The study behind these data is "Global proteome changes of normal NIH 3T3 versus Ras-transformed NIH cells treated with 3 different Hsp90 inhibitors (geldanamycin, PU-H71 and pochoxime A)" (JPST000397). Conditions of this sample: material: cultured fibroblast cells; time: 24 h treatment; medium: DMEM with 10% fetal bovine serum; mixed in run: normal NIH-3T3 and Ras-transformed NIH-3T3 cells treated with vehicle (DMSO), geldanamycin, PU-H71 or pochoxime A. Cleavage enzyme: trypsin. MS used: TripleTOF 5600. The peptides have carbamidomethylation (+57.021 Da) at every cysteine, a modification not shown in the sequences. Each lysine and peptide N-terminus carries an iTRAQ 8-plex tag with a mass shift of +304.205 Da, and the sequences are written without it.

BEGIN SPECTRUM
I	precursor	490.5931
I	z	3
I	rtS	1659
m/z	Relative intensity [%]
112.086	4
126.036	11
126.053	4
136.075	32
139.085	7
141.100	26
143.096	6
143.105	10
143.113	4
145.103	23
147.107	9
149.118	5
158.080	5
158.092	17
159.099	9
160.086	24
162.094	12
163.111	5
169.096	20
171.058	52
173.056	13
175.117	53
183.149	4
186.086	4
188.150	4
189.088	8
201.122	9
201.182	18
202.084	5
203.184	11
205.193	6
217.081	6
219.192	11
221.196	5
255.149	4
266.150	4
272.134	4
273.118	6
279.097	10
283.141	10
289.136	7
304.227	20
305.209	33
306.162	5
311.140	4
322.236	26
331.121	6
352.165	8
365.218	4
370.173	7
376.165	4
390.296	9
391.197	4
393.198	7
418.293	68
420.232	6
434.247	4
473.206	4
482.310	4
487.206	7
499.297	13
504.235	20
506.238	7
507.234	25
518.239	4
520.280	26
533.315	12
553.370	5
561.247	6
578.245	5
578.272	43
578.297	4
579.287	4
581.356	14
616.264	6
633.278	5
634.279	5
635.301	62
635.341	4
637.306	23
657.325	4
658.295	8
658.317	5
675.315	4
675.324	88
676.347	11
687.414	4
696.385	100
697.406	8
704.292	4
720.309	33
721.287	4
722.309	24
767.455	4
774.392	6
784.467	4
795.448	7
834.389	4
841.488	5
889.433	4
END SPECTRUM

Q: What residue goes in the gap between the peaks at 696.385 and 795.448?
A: They sit 99.063 apart, and that matches valine (V) (residue mass 99.068).

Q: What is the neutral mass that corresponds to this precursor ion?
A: In daltons, 1468.757, from (m/z − 1.00728) × 3.

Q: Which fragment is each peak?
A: [(175.117, "y1 +R"), (306.162, "y2 +M"), (393.198, "y3 +S"), (507.234, "y4 +N"), (578.272, "y5 +A"), (675.324, "y6 +P"), (774.392, "y7 +V"), (889.433, "y8 +D"), (418.293, "b1 +L"), (581.356, "b2 +Y"), (696.385, "b3 +D"), (795.448, "b4 +V"), (158.092, "y1-NH3"), (289.136, "y2-NH3"), (376.165, "y3-NH3"), (561.247, "y5-NH3"), (657.325, "y6-H2O"), (658.295, "y6-NH3"), (518.239, "y9-NH3^2+"), (390.296, "a1"), (553.370, "a2"), (767.455, "a4"), (273.118, "internal-ANS"), (283.141, "internal-PAN"), (370.173, "internal-PANS"), (112.086, "imm(R-NH3)"), (136.075, "imm(Y)")]

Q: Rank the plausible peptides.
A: LYDVPANSMR
Probability: 99%
Next best: none

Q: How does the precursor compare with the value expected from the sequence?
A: m/z calculated: 490.5956. Resulting error: -5.2 ppm.